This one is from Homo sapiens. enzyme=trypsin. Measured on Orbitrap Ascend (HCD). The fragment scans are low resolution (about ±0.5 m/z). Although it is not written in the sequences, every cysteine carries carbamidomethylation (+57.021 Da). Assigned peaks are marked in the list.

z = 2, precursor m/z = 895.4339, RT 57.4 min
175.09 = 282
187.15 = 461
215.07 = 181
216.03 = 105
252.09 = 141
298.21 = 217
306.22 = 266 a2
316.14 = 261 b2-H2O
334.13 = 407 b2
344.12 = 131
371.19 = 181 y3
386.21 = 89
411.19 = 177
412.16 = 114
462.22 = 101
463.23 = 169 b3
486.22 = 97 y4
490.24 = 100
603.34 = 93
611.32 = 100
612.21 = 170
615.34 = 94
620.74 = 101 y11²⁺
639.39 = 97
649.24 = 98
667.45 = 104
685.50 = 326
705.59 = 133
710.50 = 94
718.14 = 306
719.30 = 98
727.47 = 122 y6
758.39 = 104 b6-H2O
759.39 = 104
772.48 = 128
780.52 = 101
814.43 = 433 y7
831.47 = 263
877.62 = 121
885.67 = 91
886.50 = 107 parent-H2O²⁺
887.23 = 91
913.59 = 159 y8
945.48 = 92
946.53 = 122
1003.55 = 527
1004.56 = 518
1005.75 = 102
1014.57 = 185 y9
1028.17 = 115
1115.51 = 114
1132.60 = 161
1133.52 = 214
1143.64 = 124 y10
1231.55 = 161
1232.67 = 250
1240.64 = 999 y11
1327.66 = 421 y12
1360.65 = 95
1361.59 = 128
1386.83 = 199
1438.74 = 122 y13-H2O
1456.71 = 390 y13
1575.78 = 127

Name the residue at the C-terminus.
It is arginine (R).

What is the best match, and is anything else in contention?
FWESPETVSQLDSVR(+10) (0.99)

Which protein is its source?
SWI/SNF complex subunit SMARCC1 (SMARCC1, Q92922), residues 42 to 56.

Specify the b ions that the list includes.
b2 and b3.